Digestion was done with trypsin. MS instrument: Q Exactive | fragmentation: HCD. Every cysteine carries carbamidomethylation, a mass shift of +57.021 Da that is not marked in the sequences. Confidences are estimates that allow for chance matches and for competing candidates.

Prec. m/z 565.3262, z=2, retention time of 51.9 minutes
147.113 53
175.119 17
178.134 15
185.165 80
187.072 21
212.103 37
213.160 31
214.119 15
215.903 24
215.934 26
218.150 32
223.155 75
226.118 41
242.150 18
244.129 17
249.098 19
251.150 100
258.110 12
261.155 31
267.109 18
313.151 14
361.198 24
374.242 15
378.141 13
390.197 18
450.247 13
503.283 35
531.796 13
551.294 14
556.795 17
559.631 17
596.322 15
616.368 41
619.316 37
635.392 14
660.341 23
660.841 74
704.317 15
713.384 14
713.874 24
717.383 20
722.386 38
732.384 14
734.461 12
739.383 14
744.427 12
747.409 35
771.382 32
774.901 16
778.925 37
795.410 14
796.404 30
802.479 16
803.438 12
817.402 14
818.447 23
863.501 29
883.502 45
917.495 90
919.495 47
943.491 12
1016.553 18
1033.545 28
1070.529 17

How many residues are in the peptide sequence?
Its length is 10 residues.

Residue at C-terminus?
K (lysine).

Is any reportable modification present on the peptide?
No, there is none to report.

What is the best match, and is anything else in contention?
IVDSVIEQVK (99%)

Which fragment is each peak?
147.113 y1, 185.165 a2, 213.160 b2, 374.242 y3, 450.247 y8-H2O(2+), 503.283 y4, 616.368 y5, 917.495 y8

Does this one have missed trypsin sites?
No site was missed.

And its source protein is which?
A-kinase anchoring protein 13 (AKAP13, A0A3Q1MRE3), residues 1277 to 1286.

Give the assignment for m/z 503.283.
You are looking at y4 at m/z 503.283, which corresponds to the last 4 residues (EQVK), charge 1+.

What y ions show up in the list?
y1, y3, y4, y5 and y8.